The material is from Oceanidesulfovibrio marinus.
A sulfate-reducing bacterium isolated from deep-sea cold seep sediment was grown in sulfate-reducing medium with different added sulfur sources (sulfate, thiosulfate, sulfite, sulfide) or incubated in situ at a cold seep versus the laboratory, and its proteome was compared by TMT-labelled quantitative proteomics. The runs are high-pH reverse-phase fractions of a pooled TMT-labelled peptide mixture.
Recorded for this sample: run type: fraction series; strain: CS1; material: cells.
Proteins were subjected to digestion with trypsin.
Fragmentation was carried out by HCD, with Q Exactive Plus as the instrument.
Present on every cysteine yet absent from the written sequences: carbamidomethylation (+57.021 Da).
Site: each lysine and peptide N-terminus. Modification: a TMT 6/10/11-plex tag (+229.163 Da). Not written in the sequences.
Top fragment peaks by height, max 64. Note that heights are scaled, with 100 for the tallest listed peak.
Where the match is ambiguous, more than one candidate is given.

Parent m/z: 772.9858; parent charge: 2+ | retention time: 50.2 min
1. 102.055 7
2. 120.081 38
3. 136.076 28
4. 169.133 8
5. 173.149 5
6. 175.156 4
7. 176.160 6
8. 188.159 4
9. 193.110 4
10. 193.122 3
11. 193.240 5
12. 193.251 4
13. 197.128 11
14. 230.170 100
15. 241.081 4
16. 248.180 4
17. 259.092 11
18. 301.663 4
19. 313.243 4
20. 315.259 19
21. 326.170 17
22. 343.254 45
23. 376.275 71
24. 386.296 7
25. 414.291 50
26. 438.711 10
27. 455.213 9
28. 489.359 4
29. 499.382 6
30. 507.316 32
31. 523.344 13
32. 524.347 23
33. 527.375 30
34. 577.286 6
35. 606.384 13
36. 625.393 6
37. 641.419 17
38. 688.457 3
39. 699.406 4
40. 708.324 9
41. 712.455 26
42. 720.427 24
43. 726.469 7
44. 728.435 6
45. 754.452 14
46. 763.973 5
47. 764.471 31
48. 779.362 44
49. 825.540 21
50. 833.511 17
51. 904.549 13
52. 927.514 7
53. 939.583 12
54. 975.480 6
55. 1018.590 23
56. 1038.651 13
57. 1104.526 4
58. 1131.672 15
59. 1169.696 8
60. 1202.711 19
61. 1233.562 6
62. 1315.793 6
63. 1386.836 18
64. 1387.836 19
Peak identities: y1 +K (376.275), y2 +M (507.316), y3 +V (606.384), y4 +N (720.427), y5 +L (833.511), y6 +A (904.549), y7 +N (1018.590), y8 +I (1131.672), y9 +A (1202.711), b1 +L (343.254), b2 +A (414.291), b3 +I (527.375), b4 +N (641.419), b5 +A (712.455), b6 +L (825.540), b7 +N (939.583), b8 +V (1038.651), b9 +M (1169.696), a1 (315.259), a2 (386.296), a3 (499.382), parent-H2O++ (763.973), parent-NH3++ (764.471), whole tag (230.170)
Best hit: LAINALNVMK, probability 0.99
Modifications: only the fixed ones | Backbone bonds with an ion: 9 of 9 | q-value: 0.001 | Protein's organism: Oceanidesulfovibrio marinus | Neutral mass: 1543.957 Da | Cleavage: one end was not made by the enzyme